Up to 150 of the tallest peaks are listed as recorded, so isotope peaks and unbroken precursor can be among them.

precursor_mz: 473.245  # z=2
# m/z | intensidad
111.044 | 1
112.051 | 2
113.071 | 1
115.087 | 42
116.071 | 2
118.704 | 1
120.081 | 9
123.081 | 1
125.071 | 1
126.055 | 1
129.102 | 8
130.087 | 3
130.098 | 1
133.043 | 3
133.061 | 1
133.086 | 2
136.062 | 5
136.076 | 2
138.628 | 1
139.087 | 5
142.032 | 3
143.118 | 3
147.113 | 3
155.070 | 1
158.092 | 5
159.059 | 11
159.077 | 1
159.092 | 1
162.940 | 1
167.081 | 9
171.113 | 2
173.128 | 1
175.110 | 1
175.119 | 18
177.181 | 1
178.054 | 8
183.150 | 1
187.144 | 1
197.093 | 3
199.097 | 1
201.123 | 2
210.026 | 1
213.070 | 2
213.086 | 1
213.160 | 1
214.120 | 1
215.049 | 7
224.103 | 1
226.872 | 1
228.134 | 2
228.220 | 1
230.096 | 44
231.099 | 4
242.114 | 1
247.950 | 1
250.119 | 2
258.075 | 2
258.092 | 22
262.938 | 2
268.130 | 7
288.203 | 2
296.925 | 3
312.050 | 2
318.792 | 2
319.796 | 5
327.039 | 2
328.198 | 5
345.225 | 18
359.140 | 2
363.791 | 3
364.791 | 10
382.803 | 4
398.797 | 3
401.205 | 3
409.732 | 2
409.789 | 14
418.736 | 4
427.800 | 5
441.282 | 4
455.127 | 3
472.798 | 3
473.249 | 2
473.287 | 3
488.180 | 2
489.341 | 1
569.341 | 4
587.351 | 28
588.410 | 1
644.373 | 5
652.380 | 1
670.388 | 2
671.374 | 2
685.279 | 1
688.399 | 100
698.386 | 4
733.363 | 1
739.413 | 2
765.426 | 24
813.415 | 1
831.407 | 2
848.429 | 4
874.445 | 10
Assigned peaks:
y1 175.119
y2 288.203
y3 345.225
y5 587.351
y6 688.399
y7 848.429
b2 258.092
b3 359.140
b4 488.180
y1-NH3 158.092
y3-NH3 328.198
y4-NH3 441.282
y5-H2O 569.341
y6-H2O 670.388
y6-NH3 671.374
y7-NH3 831.407
a2 230.096
precursor^2+ 473.249
internal-LG-CO 143.118
internal-LG 171.113
internal-TE-H2O 213.086
internal-TE 231.099
internal-TELG 401.205
imm C(cam) 133.043
Leading candidate: [+26.0157]-AC[+57.0215]TELGIR 0.85
Matched intensity: 49% | Backbone bonds with an ion: 7 of 7 | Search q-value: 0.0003 | Organism: Homo sapiens | Order taken from the database: none

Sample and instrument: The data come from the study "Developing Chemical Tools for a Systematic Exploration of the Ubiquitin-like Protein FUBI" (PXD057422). Organism(s): Homo sapiens. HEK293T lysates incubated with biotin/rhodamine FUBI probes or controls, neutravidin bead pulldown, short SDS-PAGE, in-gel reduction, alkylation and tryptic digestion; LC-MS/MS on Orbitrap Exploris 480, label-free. The sample: strain: HEK293T; material: cell lysate pulldown; extract: neutravidin affinity pulldown. Proteins were cut into peptides with trypsin. Tandem mass spectra were obtained on Orbitrap Exploris 480. Note that fragments of known charge are reported as if singly charged.